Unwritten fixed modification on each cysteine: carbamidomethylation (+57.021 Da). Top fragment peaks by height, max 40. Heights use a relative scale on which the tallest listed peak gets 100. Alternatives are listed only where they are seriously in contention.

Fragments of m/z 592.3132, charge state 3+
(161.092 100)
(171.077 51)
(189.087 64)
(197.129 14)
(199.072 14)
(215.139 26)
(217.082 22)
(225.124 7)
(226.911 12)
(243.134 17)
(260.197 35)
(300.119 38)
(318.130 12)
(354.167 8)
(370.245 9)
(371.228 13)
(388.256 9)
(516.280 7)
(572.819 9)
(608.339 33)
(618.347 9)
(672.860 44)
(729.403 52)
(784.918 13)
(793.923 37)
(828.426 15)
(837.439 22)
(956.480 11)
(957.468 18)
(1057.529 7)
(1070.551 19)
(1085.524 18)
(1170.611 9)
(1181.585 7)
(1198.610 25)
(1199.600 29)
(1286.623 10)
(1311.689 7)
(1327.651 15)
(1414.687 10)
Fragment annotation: 260.197 [y2 +LK] | 388.256 [y3 +Q] | 618.347 [y5 +TE] | 516.280 [y8++ +RQE] | 572.819 [y9++ +L] | 608.339 [y10++ +A] | 672.860 [y11++ +E] | 729.403 [y12++ +L] | 793.923 [y13++ +E] | 837.439 [y14++ +S] | 189.087 [b2 +TS] | 318.130 [b3 +E] | 370.245 [y3-H2O] | 371.228 [y3-NH3] | 784.918 [y13-H2O++] | 171.077 [b2-H2O] | 300.119 [b3-H2O] | 161.092 [a2] | 199.072 [internal SE-H2O] | 215.139 [internal EL-CO] | 217.082 [internal SE] | 225.124 [internal EL-H2O] | 243.134 [internal EL]
Likeliest peptide: TSELEALRQETEQLK (confident)
Mods: none
Theoretical neutral mass: 1773.9109 Da
Explained intensity: 73%
Bond coverage: 10 of 14
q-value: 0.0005
Precursor neutral mass: 1773.918 Da

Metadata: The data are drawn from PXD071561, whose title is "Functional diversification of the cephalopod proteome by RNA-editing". In terms of species, the sample is from Doryteuthis pealeii. Protease used: trypsin. Spectra from Orbitrap Exploris 480, fragmentation method HCD.